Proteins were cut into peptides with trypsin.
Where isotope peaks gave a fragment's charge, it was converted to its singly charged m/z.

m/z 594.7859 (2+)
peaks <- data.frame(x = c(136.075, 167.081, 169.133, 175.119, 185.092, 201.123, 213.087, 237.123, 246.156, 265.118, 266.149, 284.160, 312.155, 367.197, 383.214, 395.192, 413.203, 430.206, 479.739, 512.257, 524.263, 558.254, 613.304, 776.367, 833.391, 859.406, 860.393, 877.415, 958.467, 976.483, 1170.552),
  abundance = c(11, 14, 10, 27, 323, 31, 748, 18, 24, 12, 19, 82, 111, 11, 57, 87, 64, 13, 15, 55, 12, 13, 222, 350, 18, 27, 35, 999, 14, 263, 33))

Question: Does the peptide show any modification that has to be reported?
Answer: Yes - an acetaldehyde adduct on the N-terminus.

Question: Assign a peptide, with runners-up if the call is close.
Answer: [Delta:H(2)C(2)]-DAVTYTEHAR, probability 90%

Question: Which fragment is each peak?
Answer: 136.075 -> Imm-Y, 175.119 -> y1, 185.092 -> a2, 201.123 -> int(VT), 213.087 -> b2, 237.123 -> int(TY-CO), 246.156 -> y2, 265.118 -> int(TY), 284.160 -> a3, 312.155 -> b3, 383.214 -> y3, 395.192 -> b4-H2O, 413.203 -> b4, 430.206 -> y7-H2O 2+, 479.739 -> y8-H2O 2+, 512.257 -> y4, 524.263 -> y9 2+, 558.254 -> b5-H2O, 613.304 -> y5, 776.367 -> y6, 859.406 -> y7-H2O, 860.393 -> y7-NH3, 877.415 -> y7, 958.467 -> y8-H2O, 976.483 -> y8

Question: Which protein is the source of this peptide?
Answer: Histone H4 (LOC104249611, A0A1U7Z0C3, Nicotiana sylvestris), residues 69 to 78; the same sequence is also encoded elsewhere (other genes: 7).